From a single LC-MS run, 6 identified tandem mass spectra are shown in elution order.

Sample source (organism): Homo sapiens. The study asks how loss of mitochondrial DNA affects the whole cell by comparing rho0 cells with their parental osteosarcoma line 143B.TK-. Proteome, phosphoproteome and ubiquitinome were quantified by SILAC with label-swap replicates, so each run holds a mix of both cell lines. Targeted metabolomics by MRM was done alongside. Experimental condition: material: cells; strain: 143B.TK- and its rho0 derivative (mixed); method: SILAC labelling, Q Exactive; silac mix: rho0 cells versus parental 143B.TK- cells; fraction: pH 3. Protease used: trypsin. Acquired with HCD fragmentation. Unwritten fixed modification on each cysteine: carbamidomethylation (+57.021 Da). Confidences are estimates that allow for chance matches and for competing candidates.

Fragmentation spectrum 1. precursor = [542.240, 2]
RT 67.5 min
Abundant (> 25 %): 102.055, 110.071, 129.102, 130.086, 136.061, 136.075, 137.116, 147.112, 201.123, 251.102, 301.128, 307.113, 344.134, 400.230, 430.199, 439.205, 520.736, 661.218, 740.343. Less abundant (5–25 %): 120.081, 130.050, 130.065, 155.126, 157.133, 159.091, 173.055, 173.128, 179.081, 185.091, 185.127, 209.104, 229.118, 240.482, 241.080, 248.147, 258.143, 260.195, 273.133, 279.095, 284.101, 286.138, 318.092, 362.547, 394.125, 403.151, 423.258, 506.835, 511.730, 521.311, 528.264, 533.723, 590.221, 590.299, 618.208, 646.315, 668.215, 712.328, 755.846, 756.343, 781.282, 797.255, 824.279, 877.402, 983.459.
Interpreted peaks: y1 +K 147.112, y2 +I 260.195, y3 +Y 423.258, y6 +SDD 740.343, y7 +H 877.402, y7++ 439.205, b2 +[Carbamyl]-YH 344.134, b5 +SDD 661.218, b6 +Y 824.279, y1-H2O 129.102, y1-NH3 130.086, y7-H2O++ 430.199, a1 179.081, p-NH3++ 533.723, internal-DY-CO 251.102, internal-DY 279.095, internal-SDD 318.092, internal-DDY 394.125, immonium H 110.071, immonium Y 136.075
Call: [Carbamyl]-YHSDDYIK
Confidence: 0.99
Alternative assignments: none close
Protein: Histone deacetylase 1 (HDAC1, Q13547)
Residues: 67-74

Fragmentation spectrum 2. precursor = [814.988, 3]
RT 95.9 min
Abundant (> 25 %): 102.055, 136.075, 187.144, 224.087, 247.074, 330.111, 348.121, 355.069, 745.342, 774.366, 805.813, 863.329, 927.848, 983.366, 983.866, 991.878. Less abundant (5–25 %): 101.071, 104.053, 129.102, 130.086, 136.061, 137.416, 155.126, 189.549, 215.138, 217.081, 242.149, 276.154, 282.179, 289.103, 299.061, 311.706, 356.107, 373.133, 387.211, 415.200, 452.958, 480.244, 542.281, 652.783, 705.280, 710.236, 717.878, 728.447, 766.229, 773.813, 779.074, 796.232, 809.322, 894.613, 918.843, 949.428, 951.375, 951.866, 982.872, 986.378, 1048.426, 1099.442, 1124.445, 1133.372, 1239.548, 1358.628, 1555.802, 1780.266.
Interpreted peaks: y2 +EK 276.154, y4 +GF 480.244, y8 986.378, y14++ 805.813, y15++ +D 863.329, y16++ +E 927.848, y17++ +Q 991.878, y18++ +I 1048.426, b2 +MD 247.074, b3 +T 348.121, y1-H2O 129.102, y1-NH3 130.086, y14-CH4SO++ 773.813, y16-H2O++ 918.843, y17-H2O++ 982.872, y17-NH3++ 983.366, b3-H2O 330.111, internal-TI-CO 187.144, internal-TI 215.138, internal-DT 217.081, internal-IQ 242.149, internal-QED 373.133, immonium Q 101.071, immonium E 102.055, immonium M 104.053, y17-NH3++ 13C 983.866
Call: MDTIQEDPSTDSHM[Oxidation]DEDGFEK
Confidence: 0.90
Alternative assignments: none close
Protein: Disintegrin and metalloproteinase domain-containing protein 17 (ADAM17, P78536)
Residues: 759-779

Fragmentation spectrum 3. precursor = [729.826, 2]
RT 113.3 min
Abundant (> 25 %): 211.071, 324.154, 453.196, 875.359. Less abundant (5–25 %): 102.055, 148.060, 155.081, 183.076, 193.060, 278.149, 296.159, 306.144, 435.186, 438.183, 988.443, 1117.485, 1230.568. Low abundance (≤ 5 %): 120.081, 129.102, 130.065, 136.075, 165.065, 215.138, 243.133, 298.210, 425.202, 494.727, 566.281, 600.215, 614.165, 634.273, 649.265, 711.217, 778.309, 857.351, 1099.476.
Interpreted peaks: y5 649.265, y6 +E 778.309, y7 +P 875.359, y7++ 438.183, y8 +L 988.443, y8++ 494.727, y9 +E 1117.485, y10 +L 1230.568, y1-H2O 129.102, y7-H2O 857.351, y9-H2O 1099.476, b2-H2O 211.071, b3-H2O 324.154, b4-H2O 453.196, b5-H2O 566.281, internal-LE-CO 215.138, internal-LE 243.133, internal-PEDEE 600.215, immonium E 102.055
Call: [Acetyl]-EGLELPEDEEEK
Confidence: 0.99
Alternative assignments: none close

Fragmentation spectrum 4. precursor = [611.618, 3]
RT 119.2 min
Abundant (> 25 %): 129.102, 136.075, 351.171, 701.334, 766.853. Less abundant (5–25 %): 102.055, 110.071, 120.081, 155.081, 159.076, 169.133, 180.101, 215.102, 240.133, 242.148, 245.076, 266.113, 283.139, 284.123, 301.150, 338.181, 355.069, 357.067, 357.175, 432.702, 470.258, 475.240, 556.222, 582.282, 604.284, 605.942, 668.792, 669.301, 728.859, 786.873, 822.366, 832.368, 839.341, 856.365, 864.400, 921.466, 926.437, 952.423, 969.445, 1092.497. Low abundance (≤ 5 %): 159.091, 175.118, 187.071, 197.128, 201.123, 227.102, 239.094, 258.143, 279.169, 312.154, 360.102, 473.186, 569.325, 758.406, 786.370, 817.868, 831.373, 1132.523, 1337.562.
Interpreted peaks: y1 +R 175.118, y2 +Y 338.181, y3 +H 475.240, y4 +E 604.284, y5 +P 701.334, y5++ 351.171, y6 +Y 864.400, y6++ 432.702, y8 +DL 1092.497, y10++ +DE 668.792, y12++ +PV 766.853, y13++ +E 831.373, b2 +[Carbamyl]-KE 301.150, b7 856.365, b8 +L 969.445, y13-H2O++ 822.366, b2-H2O 283.139, b2-NH3 284.123, b4-H2O++ 240.133, b7-NH3 839.341, b8-NH3 952.423, p-NH3+++ 605.942, internal-PV-CO 169.133, internal-PV 197.128, internal-VD 215.102, internal-EP 227.102, internal-DE 245.076, internal-PVD 312.154, internal-DED 360.102, internal-DEDL 473.186, internal-PVDED 556.222, immonium E 102.055, immonium H 110.071, immonium Y 136.075
Call: [Carbamyl]-KEPVDEDLYPEHYR
Confidence: 0.99
Alternative assignments: none close
Protein: DNA (cytosine-5)-methyltransferase 1 (DNMT1, P26358)
Residues: 961-974

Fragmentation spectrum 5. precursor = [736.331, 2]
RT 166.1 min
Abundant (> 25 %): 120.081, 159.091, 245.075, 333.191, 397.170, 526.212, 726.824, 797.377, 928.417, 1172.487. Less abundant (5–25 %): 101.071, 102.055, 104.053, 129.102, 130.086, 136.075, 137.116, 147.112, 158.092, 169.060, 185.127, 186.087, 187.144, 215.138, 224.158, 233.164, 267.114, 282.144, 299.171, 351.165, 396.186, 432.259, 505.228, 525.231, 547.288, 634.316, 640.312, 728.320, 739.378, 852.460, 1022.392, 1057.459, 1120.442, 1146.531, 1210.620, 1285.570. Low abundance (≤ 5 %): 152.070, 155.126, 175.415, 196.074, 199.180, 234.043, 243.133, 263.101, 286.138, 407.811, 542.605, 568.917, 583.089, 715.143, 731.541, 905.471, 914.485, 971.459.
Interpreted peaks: y1 +K 147.112, y2 +W 333.191, y3 +V 432.259, y4 +D 547.288, y5 +S 634.316, y6 +Y 797.377, y7 +M 928.417, y8 +E 1057.459, y9 +D 1172.487, y10 +L 1285.570, b2 +QG 186.087, b3 +L 299.171, y1-H2O 129.102, y1-NH3 130.086, b2-NH3 169.060, b3-NH3 282.144, b4-H2O 396.186, b4-NH3 397.170, b5-H2O 525.231, b5-NH3 526.212, a1 101.071, a2 158.092, p-H2O++ 726.824, internal-DE 245.075, internal-GLD 286.138, immonium E 102.055, immonium M 104.053, immonium Y 136.075, immonium W 159.091
Call: QGLDEMYSDVWK isolated at M+1
Confidence: 0.90
Alternative assignments: none close
Protein: RUN and FYVE domain-containing protein 1 (RUFY1, Q96T51)
Residues: 394-405

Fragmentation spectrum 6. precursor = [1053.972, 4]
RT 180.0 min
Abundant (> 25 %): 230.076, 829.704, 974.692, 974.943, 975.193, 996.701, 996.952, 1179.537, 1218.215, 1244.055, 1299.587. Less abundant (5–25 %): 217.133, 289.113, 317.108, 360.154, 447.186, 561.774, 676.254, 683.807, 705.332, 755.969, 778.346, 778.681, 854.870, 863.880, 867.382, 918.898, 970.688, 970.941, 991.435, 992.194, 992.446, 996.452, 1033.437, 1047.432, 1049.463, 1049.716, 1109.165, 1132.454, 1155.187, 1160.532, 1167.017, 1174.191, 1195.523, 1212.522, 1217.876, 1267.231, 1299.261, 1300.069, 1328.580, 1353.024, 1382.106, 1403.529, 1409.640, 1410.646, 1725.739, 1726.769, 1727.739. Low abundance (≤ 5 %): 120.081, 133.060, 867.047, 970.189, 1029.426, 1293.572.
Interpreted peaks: y8++ 561.774, y10++ +ED 683.807, y14++ 918.898, y17++ +GGD 1033.437, y20++ +PGI 1167.017, y20+++ 778.346, y21++ +G 1195.523, y22++ +P 1244.055, y22+++ 829.704, y30+++ 1109.165, y32+++ +PG 1160.532, y33+++ +G 1179.537, y34+++ +D 1217.876, y36+++ +PF 1299.261, y36++++ 974.692, y37++++ +S 996.452, b2 +DN 230.076, b3 +S 317.108, b6 +PFD 676.254, b17 1725.739, b17-NH3++ 854.870, a3 289.113, p-NH3++++ 1049.463, internal-PFD 360.154, internal-SPFD 447.186, immonium F 120.081, y20+++ 13C 778.681, y36++++ 13C 974.943, y36++++ 13C2 975.193, y37++++ 13C 996.701, y37++++ 13C2 996.952, p-NH3++++ 13C 1049.716, y34+++ 13C 1218.215, y36+++ 13C 1299.587
Call: DNSPFDGPGGNLAHAFQPGPGIGGDAHFDEDERWTNNFR isolated at M+1
Confidence: 0.90
Alternative assignments: none close
Protein: Interstitial collagenase (MMP1, P03956)
Residues: 170-208